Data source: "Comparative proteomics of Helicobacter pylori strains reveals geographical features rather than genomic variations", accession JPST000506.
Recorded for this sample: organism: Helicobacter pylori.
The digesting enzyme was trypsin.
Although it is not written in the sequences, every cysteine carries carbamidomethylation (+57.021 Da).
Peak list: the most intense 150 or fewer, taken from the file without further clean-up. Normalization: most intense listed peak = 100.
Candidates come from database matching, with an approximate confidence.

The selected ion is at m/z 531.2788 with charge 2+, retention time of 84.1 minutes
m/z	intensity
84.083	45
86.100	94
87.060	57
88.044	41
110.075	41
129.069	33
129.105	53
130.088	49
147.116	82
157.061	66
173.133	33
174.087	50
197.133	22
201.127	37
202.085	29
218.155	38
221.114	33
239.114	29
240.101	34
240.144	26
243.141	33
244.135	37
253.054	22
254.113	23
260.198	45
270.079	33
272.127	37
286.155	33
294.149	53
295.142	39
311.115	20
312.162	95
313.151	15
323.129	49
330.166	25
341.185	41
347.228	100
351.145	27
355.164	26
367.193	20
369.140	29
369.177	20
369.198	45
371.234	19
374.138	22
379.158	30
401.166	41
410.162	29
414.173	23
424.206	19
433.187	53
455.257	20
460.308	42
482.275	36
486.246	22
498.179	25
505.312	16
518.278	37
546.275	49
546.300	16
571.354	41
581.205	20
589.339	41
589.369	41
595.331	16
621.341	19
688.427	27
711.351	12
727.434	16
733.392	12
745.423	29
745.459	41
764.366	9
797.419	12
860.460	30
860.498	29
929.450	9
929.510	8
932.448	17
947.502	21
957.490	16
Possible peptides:
1. NSDGVEISLK | 0.99
PTMs: none; Elemental formula: C44H76N12O18; Theoretical neutral mass: 1060.5401 Da; Precursor mass error: +2.8 ppm; Bond coverage: 9 of 9; Species: Helicobacter pylori
Interpreted peaks: 130.088 y1-NH3, 147.116 y1, 174.087 a2, 202.085 b2, 260.198 y2, 347.228 y3, 374.138 b4, 460.308 y4, 571.354 y5-H2O, 589.369 y5, 688.427 y6, 727.434 y7-H2O, 745.459 y7, 860.460 y8, 929.510 y9-H2O, 947.502 y9